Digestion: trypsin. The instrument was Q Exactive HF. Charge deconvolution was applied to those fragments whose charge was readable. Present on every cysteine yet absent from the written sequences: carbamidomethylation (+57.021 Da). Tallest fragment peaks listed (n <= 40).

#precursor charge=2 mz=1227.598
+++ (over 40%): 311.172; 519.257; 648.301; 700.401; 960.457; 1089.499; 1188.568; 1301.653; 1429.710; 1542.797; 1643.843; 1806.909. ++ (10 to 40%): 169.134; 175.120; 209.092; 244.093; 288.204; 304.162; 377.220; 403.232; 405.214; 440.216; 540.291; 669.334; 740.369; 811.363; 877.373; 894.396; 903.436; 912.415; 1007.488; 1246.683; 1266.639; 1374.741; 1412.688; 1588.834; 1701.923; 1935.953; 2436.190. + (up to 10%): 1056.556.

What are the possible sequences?
(-17.03)-QPPVNEYTLQLVEGYAEHVER
Assignment confidence: 99%

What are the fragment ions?
y1 at 175.120 | b2 at 209.092 | int(NE) at 244.093 | y2 at 304.162 | int(PVN) at 311.172 | a4 at 377.220 | y3 at 403.232 | b4 at 405.214 | int(PVNE) at 440.216 | b5 at 519.257 | y4 at 540.291 | b6 at 648.301 | y5 at 669.334 | y6 at 740.369 | b7 at 811.363 | b8-H2O at 894.396 | y7 at 903.436 | b8 at 912.415 | y8 at 960.457 | b9-H2O at 1007.488 | y9 at 1089.499 | y10 at 1188.568 | b11 at 1266.639 | y11 at 1301.653 | y12-NH3 at 1412.688 | y12 at 1429.710 | y13 at 1542.797 | y14 at 1643.843 | y15 at 1806.909 | y16 at 1935.953

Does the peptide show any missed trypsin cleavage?
No.

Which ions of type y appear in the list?
y1, y2, y3, y4, y5, y6, y7, y8, y9, y10, y11, y12, y13, y14, y15 and y16.